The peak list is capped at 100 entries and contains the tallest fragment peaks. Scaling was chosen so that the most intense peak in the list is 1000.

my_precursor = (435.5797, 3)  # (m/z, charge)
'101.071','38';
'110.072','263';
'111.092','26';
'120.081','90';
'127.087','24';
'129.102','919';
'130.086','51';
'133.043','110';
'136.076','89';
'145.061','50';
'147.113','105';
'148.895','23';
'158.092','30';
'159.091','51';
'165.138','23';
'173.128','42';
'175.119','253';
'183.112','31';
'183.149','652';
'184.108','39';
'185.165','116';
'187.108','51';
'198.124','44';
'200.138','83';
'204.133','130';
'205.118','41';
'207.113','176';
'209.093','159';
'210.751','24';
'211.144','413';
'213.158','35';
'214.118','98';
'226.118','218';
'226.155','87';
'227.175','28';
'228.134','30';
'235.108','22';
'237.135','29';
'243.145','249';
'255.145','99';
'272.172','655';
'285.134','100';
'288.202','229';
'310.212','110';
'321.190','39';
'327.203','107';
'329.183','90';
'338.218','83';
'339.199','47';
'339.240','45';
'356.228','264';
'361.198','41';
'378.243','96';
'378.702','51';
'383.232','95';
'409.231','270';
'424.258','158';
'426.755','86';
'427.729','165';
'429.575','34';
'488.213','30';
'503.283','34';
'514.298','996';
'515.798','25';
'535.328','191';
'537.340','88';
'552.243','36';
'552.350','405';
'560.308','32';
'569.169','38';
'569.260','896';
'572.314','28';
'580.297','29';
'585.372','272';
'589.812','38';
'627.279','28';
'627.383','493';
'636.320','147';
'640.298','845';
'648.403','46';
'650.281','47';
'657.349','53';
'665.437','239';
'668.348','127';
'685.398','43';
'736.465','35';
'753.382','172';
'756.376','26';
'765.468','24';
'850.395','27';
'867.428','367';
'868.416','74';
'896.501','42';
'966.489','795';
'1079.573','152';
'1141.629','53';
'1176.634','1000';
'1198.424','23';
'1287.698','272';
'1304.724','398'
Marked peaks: {"175.119": "y(1) +R", "272.172": "y(2) +P", "409.231": "y(3) +H", "205.118": "y(3)^2", "569.260": "y(4) +C[+57.0215]", "285.134": "y(4)^2", "640.298": "y(5) +A", "753.382": "y(6) +I", "867.428": "y(7) +N", "966.489": "y(8) +V", "1079.573": "y(9) +I", "1176.634": "y(10) +P", "226.155": "b(2) +KP", "339.240": "b(3) +I", "552.350": "b(5) +VN", "665.437": "b(6) +I", "736.465": "b(7) +A", "896.501": "b(8) +C[+57.0215]", "158.092": "y(1)-NH3", "255.145": "y(2)-NH3", "850.395": "y(7)-NH3", "211.144": "b(4)-NH3^2", "535.328": "b(5)-NH3", "648.403": "b(6)-NH3", "429.575": "p-H2O^3", "1304.724": "p", "185.165": "int IV-CO", "200.138": "int NI-CO", "213.158": "int IV", "214.118": "int VN", "228.134": "int NI", "310.212": "int PIV", "327.203": "int IVN", "424.258": "int PIVN", "537.340": "int PIVNI", "110.072": "immonium H", "133.043": "immonium C(cam)"}
Candidates:
1) KPIVNIAC[+57.0215]HPR | almost certain, 99%
Modified residues: carbamidomethylation on C8
Molecular formula: C57H97N19O14S
Monoisotopic mass: 1303.7183 Da
Share of listed intensity explained: 54%
Backbone bonds with an ion: 10 of 10
Neutral mass: 1303.717 Da

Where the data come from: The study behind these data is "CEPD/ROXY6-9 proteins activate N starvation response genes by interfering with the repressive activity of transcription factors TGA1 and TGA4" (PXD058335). Species: Arabidopsis thaliana. enzyme=trypsin. Acquisition instrument: Q Exactive HF. Note that fragments of known charge are reported as if singly charged.